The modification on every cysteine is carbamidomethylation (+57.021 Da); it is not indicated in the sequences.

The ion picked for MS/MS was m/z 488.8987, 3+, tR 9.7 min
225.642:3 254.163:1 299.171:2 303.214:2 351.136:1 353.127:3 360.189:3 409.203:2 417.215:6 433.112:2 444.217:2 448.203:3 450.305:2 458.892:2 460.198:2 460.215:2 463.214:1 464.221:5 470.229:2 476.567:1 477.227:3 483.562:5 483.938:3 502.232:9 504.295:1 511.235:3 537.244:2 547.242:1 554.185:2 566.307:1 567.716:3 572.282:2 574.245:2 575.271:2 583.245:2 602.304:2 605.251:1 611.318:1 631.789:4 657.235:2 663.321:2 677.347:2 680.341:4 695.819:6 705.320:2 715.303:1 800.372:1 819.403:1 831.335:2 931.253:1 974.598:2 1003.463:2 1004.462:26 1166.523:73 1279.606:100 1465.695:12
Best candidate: GQLYGEHDDFKR (secure, 99%)
Theoretical neutral mass: 1463.6793 Da | Precursor error: -3.5 ppm | Matched intensity: 64% | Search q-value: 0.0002 | Observed mass: 1463.674 Da | Residues whose order the peaks leave open: G1-Q2, G5-E6, K11-R12
Peaks accounted for:
* 225.64 = y3++
* 299.17 = b3+
* 303.21 = y2+
* 409.20 = y6++
* 444.22 = b4-H2O+
* 502.23 = y8++
* 631.79 = y10-NH3++
* 663.32 = y5-NH3+
* 680.34 = y5+
* 695.82 = y11-NH3++
* 800.37 = y6-NH3+
* 1003.46 = y8+
* 1166.52 = y9+
* 1279.61 = y10+

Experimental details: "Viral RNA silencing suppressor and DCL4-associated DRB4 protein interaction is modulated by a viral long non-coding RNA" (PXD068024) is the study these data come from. Origin (species): Nicotiana benthamiana. Experimental condition: material: leaf; treatment: TurboID-EYFP-p14 (bait); extract: streptavidin enrichment of biotinylated proteins; dose: 200 µM biotin; time: 40 h post-infiltration plus 6 h biotin; method: timsTOF Pro 2, DDA. enzyme=trypsin.